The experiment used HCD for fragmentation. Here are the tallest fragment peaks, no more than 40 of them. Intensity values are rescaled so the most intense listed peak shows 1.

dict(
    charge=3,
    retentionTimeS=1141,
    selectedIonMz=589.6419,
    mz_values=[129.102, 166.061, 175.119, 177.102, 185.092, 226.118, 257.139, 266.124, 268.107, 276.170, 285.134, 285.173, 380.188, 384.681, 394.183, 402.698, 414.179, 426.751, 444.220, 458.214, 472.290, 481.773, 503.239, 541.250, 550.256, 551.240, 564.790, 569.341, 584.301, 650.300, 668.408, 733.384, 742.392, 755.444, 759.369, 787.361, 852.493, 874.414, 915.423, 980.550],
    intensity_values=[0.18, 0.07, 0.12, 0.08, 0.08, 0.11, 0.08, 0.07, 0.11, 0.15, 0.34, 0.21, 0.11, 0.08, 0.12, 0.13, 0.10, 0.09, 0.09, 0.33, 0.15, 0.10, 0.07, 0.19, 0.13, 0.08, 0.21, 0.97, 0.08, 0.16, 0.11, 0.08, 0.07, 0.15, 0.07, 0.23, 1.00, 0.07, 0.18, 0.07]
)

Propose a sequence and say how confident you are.
FHEHVHQPSVPPSLR
Assignment confidence: secure, 99%

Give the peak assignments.
175.119 y1 | 472.290 y4 | 569.341 y5 | 285.173 y5²⁺ | 668.408 y6 | 755.444 y7 | 852.493 y8 | 426.751 y8²⁺ | 980.550 y9 | 285.134 b2 | 414.179 b3 | 551.240 b4 | 650.300 b5 | 787.361 b6 | 394.183 b6²⁺ | 915.423 b7 | 458.214 b7²⁺ | 550.256 b9²⁺ | 276.170 y5-H2O²⁺ | 481.773 y9-H2O²⁺ | 733.384 y13-NH3²⁺ | 541.250 b9-H2O²⁺ | 257.139 a2 | 759.369 a6 | 185.092 int(PS) | 226.118 int(QP) | 266.124 int(HQ) | 503.239 int(HEHV)

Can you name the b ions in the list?
b2, b3, b4, b5, b6, b7 and b9.

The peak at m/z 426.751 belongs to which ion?
Peak at m/z 426.751, assigned y8²⁺: the last 8 residues (PSVPPSLR), charge 2+.

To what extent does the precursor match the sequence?
The error is +1.5 ppm relative to the theoretical m/z of 589.6410.

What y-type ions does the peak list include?
y1, y4, y5, y6, y7, y8 and y9.